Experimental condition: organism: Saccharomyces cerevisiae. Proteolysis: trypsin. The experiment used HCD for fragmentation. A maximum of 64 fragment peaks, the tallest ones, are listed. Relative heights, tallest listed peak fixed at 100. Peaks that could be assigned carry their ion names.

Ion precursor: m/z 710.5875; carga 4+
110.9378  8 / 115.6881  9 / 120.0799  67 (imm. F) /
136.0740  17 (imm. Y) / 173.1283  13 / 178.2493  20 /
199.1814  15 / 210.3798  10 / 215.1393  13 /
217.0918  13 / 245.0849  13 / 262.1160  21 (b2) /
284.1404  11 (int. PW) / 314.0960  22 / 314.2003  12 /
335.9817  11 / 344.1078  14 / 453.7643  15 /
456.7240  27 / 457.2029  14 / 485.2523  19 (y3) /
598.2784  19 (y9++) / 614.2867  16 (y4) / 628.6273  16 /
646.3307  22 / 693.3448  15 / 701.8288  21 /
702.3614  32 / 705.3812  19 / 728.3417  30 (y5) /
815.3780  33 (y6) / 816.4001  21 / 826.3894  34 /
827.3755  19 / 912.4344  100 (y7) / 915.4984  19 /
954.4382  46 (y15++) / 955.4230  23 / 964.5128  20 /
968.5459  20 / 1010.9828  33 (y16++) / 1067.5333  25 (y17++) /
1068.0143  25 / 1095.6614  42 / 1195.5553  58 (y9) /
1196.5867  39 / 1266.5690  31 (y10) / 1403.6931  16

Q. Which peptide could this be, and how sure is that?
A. FNDESIIIGYFHHAPWPSNEYFR
Certainty: firm, 99%

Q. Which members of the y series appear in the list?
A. y3, y4, y5, y6, y7, y9, y10, y15, y16 and y17.

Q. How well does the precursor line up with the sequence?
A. We calculate m/z 710.5870, so the error is +0.6 ppm.

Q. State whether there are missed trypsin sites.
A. None were missed.

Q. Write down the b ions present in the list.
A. b2.